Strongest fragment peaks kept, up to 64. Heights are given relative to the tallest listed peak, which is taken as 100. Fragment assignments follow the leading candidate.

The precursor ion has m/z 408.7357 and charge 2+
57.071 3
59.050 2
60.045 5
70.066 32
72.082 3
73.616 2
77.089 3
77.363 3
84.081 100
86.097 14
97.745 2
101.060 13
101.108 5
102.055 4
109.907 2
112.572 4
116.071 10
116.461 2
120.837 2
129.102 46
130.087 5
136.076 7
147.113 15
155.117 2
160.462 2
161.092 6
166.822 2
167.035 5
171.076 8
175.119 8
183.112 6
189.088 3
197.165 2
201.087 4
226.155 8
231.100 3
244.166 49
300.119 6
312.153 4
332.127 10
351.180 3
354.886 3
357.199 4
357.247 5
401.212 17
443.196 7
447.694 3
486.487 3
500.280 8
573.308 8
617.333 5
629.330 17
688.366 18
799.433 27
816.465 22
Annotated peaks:
m/z 147.113: y1
m/z 244.166: y2
m/z 357.247: y3
m/z 617.333: y5
m/z 688.366: y6
m/z 573.308: b5
m/z 129.102: y1-H2O
m/z 130.087: y1-NH3
m/z 226.155: y2-H2O
m/z 183.112: b2-NH3
m/z 312.153: b3-NH3
m/z 443.196: b4-NH3
m/z 101.108: a1
m/z 816.465: precursor
m/z 332.127: AEM internal
m/z 70.066: immonium P
m/z 84.081: immonium K-NH3
m/z 86.097: immonium L/I
m/z 102.055: immonium E
First choice: KAEMLPK (secure)
Monoisotopic mass: 815.4575 Da
Error: -0.8 ppm
Explained intensity: 65%
Bond coverage: 5 of 6
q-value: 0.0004
Neutral mass: 815.457 Da
Stretches of unproven order: E3-M4

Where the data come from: The sample derives from Flavobacterium johnsoniae. Peptides were generated by digestion with trypsin. These spectra were measured on Q Exactive Plus. Charge deconvolution was applied to those fragments whose charge was readable.